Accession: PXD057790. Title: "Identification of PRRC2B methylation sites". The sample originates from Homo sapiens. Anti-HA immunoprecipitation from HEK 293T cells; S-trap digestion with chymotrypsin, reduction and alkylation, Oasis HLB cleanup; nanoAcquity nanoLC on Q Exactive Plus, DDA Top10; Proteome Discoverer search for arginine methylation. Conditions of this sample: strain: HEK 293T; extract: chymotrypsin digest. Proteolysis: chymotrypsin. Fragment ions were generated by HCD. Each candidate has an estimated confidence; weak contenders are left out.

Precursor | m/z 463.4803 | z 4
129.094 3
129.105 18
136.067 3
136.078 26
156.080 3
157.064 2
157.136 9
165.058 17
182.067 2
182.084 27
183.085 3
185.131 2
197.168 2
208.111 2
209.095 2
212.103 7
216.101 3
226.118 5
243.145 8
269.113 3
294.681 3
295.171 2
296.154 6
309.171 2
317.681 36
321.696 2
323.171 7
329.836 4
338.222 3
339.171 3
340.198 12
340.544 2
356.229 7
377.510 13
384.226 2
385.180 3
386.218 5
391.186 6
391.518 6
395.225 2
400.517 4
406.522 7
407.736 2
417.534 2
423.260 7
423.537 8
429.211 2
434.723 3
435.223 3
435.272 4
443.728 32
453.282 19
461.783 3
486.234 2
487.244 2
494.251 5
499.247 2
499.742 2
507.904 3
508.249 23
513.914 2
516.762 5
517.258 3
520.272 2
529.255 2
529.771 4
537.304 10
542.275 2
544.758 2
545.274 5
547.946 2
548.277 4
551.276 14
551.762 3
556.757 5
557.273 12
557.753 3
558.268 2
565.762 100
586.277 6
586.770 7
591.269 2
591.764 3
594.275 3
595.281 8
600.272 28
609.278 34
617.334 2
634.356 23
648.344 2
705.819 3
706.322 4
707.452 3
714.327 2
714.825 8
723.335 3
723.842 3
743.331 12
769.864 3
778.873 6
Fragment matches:
- y3, 423.260
- y4, 537.304
- y5, 634.356
- y5++, 317.681
- b5++, 321.696
- b6++, 386.218
- b7++, 443.728
- b7+++, 296.154
- b8++, 508.249
- b8+++, 339.171
- b9++, 565.762
- b9+++, 377.510
- b10++, 609.278
- b10+++, 406.522
- b12++, 714.825
- b13++, 778.873
- y4-NH3, 520.272
- y5-NH3, 617.334
- y5-NH3++, 309.171
- b7-H2O++, 434.723
- b8-H2O++, 499.247
- b9-H2O++, 556.757
- b10-H2O++, 600.272
- b12-H2O++, 705.819
- b13-H2O++, 769.864
- PN internal, 212.103
- NK internal, 243.145
- PNK internal, 340.198
- NKL internal, 356.229
- PNKL internal, 453.282
- b7-H2O++ 13C, 435.223
- b12-H2O++ 13C, 706.322
Peptide call: SRKRNEDEDSPNKLY (prob. 99%)
Calculated mass: 1849.8919 Da
Error: +0.1 ppm
Matched intensity: 56%
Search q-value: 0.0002
Source protein: Large ribosomal subunit protein eL31 (RPL31, P62899)
Protein positions: 89-103
Organism: Homo sapiens
Observed mass: 1849.892 Da
Order not shown by the fragments: S1-N5, L14-Y15